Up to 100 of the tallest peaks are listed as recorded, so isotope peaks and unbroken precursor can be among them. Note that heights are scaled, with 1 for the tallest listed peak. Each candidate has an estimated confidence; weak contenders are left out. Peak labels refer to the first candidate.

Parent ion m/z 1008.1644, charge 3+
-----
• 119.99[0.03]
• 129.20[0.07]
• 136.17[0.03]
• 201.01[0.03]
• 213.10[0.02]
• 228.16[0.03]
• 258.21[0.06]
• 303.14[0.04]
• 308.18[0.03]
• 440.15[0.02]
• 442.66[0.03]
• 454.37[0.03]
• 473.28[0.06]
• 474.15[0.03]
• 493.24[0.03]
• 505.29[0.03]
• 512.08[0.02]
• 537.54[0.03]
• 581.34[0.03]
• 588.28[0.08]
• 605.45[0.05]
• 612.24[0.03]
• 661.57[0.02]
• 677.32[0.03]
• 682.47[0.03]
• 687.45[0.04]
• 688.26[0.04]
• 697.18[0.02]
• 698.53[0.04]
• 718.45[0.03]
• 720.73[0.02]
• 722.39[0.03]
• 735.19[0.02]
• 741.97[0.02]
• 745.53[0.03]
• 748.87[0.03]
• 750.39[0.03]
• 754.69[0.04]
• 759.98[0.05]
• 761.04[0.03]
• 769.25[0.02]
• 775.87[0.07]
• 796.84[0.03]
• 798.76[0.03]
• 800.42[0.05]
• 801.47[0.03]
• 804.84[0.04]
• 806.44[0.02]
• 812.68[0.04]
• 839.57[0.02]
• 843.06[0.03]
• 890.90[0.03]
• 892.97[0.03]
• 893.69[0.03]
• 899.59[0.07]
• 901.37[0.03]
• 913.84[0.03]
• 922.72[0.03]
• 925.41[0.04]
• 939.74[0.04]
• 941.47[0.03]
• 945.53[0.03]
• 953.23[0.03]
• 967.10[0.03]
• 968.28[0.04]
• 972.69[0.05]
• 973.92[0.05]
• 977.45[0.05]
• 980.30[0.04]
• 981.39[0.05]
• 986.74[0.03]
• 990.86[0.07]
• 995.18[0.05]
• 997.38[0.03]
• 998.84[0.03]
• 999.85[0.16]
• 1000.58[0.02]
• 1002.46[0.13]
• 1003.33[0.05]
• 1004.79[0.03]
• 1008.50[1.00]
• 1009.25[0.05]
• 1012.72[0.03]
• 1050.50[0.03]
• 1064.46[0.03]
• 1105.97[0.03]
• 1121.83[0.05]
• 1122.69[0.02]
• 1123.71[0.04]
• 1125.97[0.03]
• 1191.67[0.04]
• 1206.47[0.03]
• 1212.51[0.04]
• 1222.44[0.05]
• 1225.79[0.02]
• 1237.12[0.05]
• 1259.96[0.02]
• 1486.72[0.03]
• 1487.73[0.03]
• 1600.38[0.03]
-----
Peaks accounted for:
- 129.20: y1-H2O
- 581.34: y5
- 612.24: b6
- 769.25: b15++
- 800.42: y14++
- 812.68: b16++
- 892.97: y16++
- 925.41: b9
- 999.85: y18++
- 1002.46: prec-H2O+++
- 1064.46: b20++
- 1105.97: y20++
- 1121.83: b21++
- 1123.71: b11
- 1206.47: y22++
- 1486.72: y13
- 1487.73: y13 M+1
Suggested sequence: KPDSAIAEIVVDGKISDEEMNTVMTAMK (good)
Modifications: none
Molecular formula: C127H216N32O46S3
Error: +0.2 ppm
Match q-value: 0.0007
Precursor neutral mass: 3021.471 Da

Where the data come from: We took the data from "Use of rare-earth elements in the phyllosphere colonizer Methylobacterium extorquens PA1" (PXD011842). Organism of origin: Methylorubrum extorquens PA1. Conditions of this sample: strain: PA1; material: bacterial cells; setting: in planta (Arabidopsis thaliana phyllosphere). Digestion: trypsin. Mass spectrometer: Orbitrap Fusion. Fragmentation method: HCD. Low-resolution MS/MS; allow 0.5 m/z on fragment masses.